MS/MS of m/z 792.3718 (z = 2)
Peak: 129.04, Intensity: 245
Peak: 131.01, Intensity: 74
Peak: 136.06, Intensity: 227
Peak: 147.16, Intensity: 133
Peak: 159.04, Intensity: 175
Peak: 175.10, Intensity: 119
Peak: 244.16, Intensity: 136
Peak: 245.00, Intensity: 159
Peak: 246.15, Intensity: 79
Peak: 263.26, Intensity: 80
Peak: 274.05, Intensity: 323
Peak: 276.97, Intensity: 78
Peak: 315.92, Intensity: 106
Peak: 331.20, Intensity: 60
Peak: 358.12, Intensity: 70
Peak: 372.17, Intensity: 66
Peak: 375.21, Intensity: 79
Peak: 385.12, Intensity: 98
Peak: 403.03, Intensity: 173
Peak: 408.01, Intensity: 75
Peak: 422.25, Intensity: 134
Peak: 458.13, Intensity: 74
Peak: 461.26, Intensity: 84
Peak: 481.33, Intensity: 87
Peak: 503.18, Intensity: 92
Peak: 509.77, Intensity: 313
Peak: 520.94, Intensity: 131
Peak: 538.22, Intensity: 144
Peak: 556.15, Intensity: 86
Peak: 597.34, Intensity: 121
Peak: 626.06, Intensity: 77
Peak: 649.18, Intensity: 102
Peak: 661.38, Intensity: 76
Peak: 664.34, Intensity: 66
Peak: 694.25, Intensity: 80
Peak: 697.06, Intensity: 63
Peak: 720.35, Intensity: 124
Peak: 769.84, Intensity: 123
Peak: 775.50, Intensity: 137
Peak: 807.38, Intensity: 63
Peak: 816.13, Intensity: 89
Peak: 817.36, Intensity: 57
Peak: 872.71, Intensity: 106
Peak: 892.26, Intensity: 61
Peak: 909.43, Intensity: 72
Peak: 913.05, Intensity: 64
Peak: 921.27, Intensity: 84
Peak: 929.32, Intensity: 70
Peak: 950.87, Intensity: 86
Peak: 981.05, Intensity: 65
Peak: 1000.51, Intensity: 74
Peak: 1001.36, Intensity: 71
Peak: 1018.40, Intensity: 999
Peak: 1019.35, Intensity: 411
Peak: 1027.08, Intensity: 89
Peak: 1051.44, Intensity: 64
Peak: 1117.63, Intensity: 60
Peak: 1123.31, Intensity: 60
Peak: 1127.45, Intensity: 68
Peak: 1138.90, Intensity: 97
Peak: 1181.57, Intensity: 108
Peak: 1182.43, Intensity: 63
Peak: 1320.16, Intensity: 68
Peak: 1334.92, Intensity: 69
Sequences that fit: {"SADEYPNSAQVFQK": "firm, 99%"}
Molecular formula: C69H102N18O25; Theoretical neutral mass: 1582.7264 Da; Precursor error: +1.7 ppm; Matched intensity: 56%; Cleavages seen: 10 of 13; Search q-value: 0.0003; Measured neutral mass: 1582.729 Da; Order not fixed by the main ion series: S1-A2, Q10-V11, F12-Q13
Fragment matches: 147.16: y1, 422.25: y3, 649.18: y5, 720.35: y6, 807.38: y7, 921.27: y8, 461.26: y8++, 1018.40: y9, 509.77: y9++, 1181.57: y10, 159.04: b2, 274.05: b3, 403.03: b4, 129.04: y1-H2O, 503.18: y4-H2O, 1000.51: y9-H2O, 385.12: b4-H2O, 131.01: a2, 375.21: a4, 538.22: a5, 136.06: imm. Y, 1019.35: y9 iso1, 1182.43: y10 iso1

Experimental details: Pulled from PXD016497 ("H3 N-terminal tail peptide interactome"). The material is from Xenopus laevis. Recorded for this sample: material: egg extract; extract: biotinylated H3.3 N-terminal tail peptide pull-down, streptavidin beads. The proteins underwent trypsin digestion. Acquired on Orbitrap Fusion with HCD. The fragment scans are low resolution (about ±0.5 m/z).